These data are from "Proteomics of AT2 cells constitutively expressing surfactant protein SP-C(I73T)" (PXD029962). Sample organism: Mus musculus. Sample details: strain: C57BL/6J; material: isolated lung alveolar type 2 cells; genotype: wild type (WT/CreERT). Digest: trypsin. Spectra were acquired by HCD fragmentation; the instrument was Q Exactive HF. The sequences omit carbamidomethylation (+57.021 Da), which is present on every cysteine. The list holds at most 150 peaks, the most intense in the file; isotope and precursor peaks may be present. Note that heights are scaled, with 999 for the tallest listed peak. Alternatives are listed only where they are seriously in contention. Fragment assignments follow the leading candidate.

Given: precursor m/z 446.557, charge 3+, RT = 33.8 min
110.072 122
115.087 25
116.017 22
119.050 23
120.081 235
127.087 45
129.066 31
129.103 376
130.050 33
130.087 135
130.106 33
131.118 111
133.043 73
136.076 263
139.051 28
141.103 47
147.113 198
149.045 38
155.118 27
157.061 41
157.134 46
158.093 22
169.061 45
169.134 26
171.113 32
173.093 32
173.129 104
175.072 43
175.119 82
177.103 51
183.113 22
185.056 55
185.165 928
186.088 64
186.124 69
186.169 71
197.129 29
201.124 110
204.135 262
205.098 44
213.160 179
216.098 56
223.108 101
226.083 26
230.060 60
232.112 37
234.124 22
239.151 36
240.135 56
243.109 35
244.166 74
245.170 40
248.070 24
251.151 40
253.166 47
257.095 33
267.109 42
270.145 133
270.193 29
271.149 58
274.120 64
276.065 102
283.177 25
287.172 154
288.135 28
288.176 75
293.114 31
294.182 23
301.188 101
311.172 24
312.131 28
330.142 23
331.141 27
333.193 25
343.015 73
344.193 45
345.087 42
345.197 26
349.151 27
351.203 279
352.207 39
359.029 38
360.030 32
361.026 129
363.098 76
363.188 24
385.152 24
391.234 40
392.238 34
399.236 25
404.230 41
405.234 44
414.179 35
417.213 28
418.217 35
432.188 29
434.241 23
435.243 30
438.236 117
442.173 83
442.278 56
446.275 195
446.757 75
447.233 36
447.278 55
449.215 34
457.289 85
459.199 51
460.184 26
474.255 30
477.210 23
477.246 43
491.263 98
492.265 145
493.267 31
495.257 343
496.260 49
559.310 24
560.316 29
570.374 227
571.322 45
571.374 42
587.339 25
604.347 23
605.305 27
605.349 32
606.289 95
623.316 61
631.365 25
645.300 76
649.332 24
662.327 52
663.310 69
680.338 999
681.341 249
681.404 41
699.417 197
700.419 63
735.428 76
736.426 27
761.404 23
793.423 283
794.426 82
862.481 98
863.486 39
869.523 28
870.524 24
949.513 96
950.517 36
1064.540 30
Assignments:
m/z 147.11: y1
m/z 204.14: y2
m/z 301.19: y3
m/z 457.29: y4
m/z 570.37: y5
m/z 699.42: y6
m/z 862.48: y7
m/z 949.51: y8
m/z 1064.54: y9
m/z 274.12: b2
m/z 129.10: y1-H2O
m/z 130.09: y1-NH3
m/z 186.12: y2-H2O
m/z 283.18: y3-H2O
m/z 681.40: y6-H2O
m/z 133.04: imm(C(cam))
m/z 136.08: imm(Y)
m/z 130.11: y1-H2O isotope
m/z 571.37: y5 isotope
m/z 700.42: y6 isotope
m/z 863.49: y7 isotope
m/z 950.52: y8 isotope
Proposed sequence: LCDSYEIRPGK, 0.99
Modified residues: only the fixed ones | Elemental formula: C57H92N16O19S | Intensity explained: 21% | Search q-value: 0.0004 | From protein: Heterogeneous nuclear ribonucleoprotein Q (Hnrnpr, Q8VHM5) | Precursor neutral mass: 1336.649 Da | Residues whose order the peaks leave open: L1-C2
Probable second peptide in the scan: VLGQGSFGK, 2+, precursor 446.75. Ions: b2 213.16, y3 351.20, y4 438.24, y5 495.26, y6 623.32, y7 680.34, y8 793.42